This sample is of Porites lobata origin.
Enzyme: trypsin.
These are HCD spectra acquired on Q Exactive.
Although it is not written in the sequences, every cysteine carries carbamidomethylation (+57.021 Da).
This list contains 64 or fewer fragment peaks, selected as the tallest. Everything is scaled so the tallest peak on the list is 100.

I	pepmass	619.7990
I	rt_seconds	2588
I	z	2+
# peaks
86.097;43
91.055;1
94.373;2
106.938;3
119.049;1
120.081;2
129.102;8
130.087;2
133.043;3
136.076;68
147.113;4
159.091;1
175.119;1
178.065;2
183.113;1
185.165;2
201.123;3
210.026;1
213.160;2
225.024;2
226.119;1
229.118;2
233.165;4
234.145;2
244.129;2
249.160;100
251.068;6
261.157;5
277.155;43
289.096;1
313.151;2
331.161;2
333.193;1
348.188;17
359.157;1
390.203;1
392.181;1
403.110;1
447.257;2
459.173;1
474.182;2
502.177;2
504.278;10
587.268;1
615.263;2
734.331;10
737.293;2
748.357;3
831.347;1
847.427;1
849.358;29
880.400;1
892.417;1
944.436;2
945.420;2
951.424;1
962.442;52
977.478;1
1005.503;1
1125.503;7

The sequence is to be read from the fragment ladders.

A precursor at m/z 619.7990 with charge 2+ means a neutral mass of 1237.583 Da.

We read the y series from the C-terminus, starting from water plus a proton (19.018):
y1 147.113: +128.095 = K
y2 261.157: +114.044 = N
y3 348.188: +87.031 = S
y4 447.257: +99.069 = V
y5 504.278: +57.021 = G
y7 734.331: +230.053 = tentatively D + D
y8 849.358: +115.027 = D
y9 962.442: +113.084 = L/I
y10 1125.503: +163.061 = Y
Last y ion to whole peptide (MH+): 113.09 = L/I

Reading, N- to C-terminus: LYLD<230.053>GVSNK (unresolved stretches are given as masses). Each L may be isoleucine.

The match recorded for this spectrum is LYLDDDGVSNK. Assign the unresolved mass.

230.053: DD, 230.054 by calculation
Whole peptide: calculated 1237.583 Da, measured 1237.583.

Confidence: very high, 99%
Assignments:
147.113: y1
261.157: y2
348.188: y3
447.257: y4
504.278: y5
734.331: y7
849.358: y8
962.442: y9
1125.503: y10
277.155: b2
129.102: y1-H2O
130.087: y1-NH3
244.129: y2-NH3
331.161: y3-NH3
359.157: y7-NH3++
831.347: y8-H2O
944.436: y9-H2O
945.420: y9-NH3
249.160: a2
201.123: internal LD-CO
229.118: internal LD
392.181: internal YLD
403.110: internal DDDG
459.173: internal LDDD
86.097: imm L/I
136.076: imm Y